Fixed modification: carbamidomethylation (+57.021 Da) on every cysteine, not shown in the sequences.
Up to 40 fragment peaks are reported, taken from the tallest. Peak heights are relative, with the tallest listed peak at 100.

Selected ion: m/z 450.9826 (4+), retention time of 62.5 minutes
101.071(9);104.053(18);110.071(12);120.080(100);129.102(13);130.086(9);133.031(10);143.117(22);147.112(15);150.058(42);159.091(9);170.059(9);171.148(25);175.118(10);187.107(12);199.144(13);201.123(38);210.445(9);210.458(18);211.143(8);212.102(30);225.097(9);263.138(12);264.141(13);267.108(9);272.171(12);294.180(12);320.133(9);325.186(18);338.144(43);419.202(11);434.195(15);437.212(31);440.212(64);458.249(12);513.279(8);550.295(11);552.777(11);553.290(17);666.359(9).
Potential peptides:
1. EHAVIFDVSHMLQFK: 99%
Molecular formula: C83H125N21O22S
Calculated monoisotopic mass: 1799.9029 Da
Precursor mass error: -0.9 ppm
Bond coverage: 8 of 14
Protein: Aminomethyltransferase (LOC116301410, A0A6P8IHP3)
Protein positions: 78-92
Measured neutral mass: 1799.901 Da
Stretches of unproven order: E1-H2, D7-H10, M11-Q13
Assigned peaks:
101.071(9) (imm. Q);104.053(18) (imm. M);110.071(12) (imm. H);120.080(100) (imm. F);129.102(13) (y1-18);130.086(9) (y1-17);133.031(10) (unassigned);143.117(22) (unassigned);147.112(15) (y1);150.058(42) (unassigned);159.091(9) (unassigned);170.059(9) (unassigned);171.148(25) (unassigned);175.118(10) (unassigned);187.107(12) (unassigned);199.144(13) (unassigned);201.123(38) (unassigned);210.445(9) (unassigned);210.458(18) (unassigned);211.143(8) (unassigned);212.102(30) (unassigned);225.097(9) (unassigned);263.138(12) (unassigned);264.141(13) (unassigned);267.108(9) (b2);272.171(12) (unassigned);294.180(12) (y2);320.133(9) (b3-18);325.186(18) (unassigned);338.144(43) (b3);419.202(11) (b4-18);434.195(15) (unassigned);437.212(31) (b4);440.212(64) (unassigned);458.249(12) (unassigned);513.279(8) (unassigned);550.295(11) (b5);552.777(11) (y9^2);553.290(17) (unassigned);666.359(9) (y5).

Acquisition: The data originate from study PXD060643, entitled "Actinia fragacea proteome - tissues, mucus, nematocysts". The sample originates from Actinia fragacea. Conditions of this sample: extract: SDT buffer protein extract, trypsin digest. Cleavage enzyme: trypsin. Tandem mass spectra were obtained on Q Exactive HF.